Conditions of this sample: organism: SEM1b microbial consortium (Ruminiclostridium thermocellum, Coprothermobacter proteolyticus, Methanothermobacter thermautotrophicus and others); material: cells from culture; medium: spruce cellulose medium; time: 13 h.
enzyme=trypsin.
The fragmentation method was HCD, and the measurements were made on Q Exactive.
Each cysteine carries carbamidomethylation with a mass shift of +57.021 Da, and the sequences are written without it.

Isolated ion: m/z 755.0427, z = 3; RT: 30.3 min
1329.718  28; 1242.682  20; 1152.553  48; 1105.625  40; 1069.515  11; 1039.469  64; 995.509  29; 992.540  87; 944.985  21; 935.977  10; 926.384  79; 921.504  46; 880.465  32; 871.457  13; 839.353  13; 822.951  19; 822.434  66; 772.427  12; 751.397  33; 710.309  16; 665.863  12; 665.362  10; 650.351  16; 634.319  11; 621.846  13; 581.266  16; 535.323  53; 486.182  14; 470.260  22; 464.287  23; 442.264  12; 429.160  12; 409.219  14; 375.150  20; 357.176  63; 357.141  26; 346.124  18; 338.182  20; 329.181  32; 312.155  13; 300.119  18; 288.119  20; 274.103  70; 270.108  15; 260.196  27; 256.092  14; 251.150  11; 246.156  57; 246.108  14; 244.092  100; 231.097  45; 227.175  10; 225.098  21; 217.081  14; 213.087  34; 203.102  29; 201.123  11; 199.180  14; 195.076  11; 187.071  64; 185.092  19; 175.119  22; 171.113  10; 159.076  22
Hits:
1. SGETEDTTISHLAVATN[Deamidated]AGFIK, probability 99%
Modifications: deamidation on N17 | Calculated monoisotopic mass: 2262.1016 Da | Bond coverage: 16 of 21 | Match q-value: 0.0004 | Order taken from the database: S1-E3, T8-I9, G19-F20, I21-K22
Marked peaks: 159.076 [internal GE-CO]; 171.113 [internal AV]; 185.092 [internal TT-H2O]; 187.071 [internal GE]; 201.123 [internal IS]; 203.102 [internal TT]; 213.087 [internal ET-H2O]; 217.081 [internal DT]; 225.098 [internal SH]; 231.097 [internal ET]; 244.092 [internal N[Deamidated]AG]; 246.108 [a3]; 251.150 [internal HL]; 256.092 [b3-H2O]; 260.196 [y2]; 270.108 [internal GET-H2O]; 274.103 [b3]; 288.119 [internal GET]; 338.182 [internal ISH]; 346.124 [internal TED]; 357.141 [b4-H2O]; 375.150 [b4]; 409.219 [internal SHLA]; 464.287 [y4]; 486.182 [b5-H2O]; 535.323 [y5]; 621.846 [y12 2+]; 650.351 [y6]; 665.362 [y13 2+]; 665.863 [y13 2+ 13C]; 751.397 [y7]; 772.427 [y15 2+]; 822.434 [y8]; 822.951 [y16 2+]; 871.457 [y17-H2O 2+]; 880.465 [y17 2+]; 921.504 [y9]; 935.977 [y18-H2O 2+]; 944.985 [y18 2+]; 992.540 [y10]; 995.509 [y19 2+]; 1105.625 [y11]; 1242.682 [y12]; 1329.718 [y13]